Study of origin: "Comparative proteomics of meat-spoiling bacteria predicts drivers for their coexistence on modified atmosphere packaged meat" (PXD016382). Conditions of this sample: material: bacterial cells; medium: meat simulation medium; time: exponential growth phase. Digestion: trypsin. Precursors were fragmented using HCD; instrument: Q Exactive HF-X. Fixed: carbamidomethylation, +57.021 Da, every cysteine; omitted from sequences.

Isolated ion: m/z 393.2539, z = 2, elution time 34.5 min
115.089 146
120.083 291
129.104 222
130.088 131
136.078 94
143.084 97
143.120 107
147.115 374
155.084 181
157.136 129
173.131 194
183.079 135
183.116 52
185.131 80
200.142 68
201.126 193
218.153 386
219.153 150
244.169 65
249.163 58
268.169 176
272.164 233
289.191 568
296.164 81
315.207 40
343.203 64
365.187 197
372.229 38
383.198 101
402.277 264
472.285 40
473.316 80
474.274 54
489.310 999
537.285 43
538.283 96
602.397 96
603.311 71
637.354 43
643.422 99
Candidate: AAGIALAAK
How sure: very high
Next best: none in contention
Modifications: none | Molecular formula: C35H64N10O10 | Monoisotopic mass: 784.4807 Da | Mass error: +16.0 ppm | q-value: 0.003 | Observed mass: 784.493 Da | Cleavage: one end was not made by the enzyme | Order not fixed by the main ion series: G3-I4
Interpreted peaks: a2 (115.089); y1-H2O (129.104); y1-NH3 (130.088); b2 (143.084); y1 (147.115); y2-H2O (200.142); y2-NH3 (201.126); y2 (218.153); y3-NH3 (272.164); y3 (289.191); y4 (402.277); y5 (473.316); y7 (643.422)